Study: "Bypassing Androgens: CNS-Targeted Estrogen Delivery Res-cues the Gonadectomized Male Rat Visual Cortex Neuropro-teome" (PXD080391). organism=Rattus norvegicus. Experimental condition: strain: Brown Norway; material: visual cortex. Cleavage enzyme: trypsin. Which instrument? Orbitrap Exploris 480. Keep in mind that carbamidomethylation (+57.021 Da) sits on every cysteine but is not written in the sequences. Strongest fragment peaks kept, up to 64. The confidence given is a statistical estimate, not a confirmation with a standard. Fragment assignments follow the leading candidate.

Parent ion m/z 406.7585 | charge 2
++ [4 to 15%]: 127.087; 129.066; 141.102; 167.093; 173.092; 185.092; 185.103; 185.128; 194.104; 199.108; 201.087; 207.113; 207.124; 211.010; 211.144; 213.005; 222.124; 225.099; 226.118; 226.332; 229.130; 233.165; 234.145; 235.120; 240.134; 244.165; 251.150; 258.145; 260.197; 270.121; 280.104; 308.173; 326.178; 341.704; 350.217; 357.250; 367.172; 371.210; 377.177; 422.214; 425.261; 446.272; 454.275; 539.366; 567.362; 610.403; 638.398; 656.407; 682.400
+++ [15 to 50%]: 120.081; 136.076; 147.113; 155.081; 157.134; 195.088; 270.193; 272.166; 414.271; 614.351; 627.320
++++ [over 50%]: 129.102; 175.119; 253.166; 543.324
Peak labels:
ion	m/z
y1	175.119
y2-NH3	229.130
b2-NH3	253.166
b2	270.193
y5++	272.166
y6-NH3++	341.704
y6++	350.217
y4	446.272
b4	454.275
a5	539.366
y5	543.324
b5	567.362
a6	610.403
b6	638.398
y6-NH3	682.400
Ranking:
1. LRPSLAR: 98%
Elemental formula: C35H65N13O9
Theoretical neutral mass: 811.5028 Da
Precursor error: -0.5 ppm
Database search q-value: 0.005
Observed mass: 811.502 Da
Residues the ladder does not order: none